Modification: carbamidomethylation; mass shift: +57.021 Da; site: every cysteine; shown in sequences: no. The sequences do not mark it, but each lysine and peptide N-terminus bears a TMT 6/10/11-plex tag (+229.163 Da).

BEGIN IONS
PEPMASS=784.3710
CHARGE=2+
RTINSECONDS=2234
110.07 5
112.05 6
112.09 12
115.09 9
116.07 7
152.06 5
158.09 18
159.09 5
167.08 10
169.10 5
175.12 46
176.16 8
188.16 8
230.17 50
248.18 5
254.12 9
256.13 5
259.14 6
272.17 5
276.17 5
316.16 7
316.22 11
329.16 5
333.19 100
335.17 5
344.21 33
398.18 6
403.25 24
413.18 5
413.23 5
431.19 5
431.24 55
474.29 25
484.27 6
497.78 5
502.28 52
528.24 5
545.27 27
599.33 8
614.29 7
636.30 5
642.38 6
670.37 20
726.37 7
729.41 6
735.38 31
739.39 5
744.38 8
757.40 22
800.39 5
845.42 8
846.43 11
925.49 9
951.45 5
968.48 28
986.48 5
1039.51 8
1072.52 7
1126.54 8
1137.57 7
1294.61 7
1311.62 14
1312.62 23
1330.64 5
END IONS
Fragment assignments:
175.12: y1 +R
276.17: y2 +T
333.19: y3 +G
545.27: y5 +PD
344.21: b1 +N
431.24: b2 +S
502.28: b3 +A
599.33: b4 +P
670.37: b5 +A
757.40: b6 +S
158.09: y1-NH3
259.14: y2-NH3
316.16: y3-NH3
431.19: y4-NH3
528.24: y5-NH3
614.29: y6-H3PO4
800.39: y8-H3PO4
968.48: y10-H3PO4
1039.51: y11-H3PO4
1126.54: y12-H3PO4
413.23: b2-H2O
484.27: b3-H2O
739.39: b6-H2O
925.49: b8-H3PO4
1137.57: b10-H3PO4
316.22: a1
403.25: a2
474.29: a3
642.38: a5
729.41: a6
735.38: precursor-H3PO4++
169.10: AP internal
256.13: SAP internal
112.09: imm R-NH3
230.17: tag ion
Peptide call: NSAPASVS(ph)PDGTR
Estimated probability: 99%
PTMs: phosphorylation on S8
Formula: C58[13C]4H104N18[15N]O26P
Theoretical neutral mass: 1566.7242 Da
Mass error: +2.1 ppm
Matched intensity: 76%
Protein's organism: Homo sapiens

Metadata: This sample is of Homo sapiens origin. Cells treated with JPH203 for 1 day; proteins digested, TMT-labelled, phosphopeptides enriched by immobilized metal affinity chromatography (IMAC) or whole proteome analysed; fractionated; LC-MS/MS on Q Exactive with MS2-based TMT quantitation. Sample conditions: strain: KKU-100; material: biliary tract cancer cells; extract: IMAC phosphopeptide enrichment. Digestion was done with trypsin. The instrument in this experiment was Q Exactive.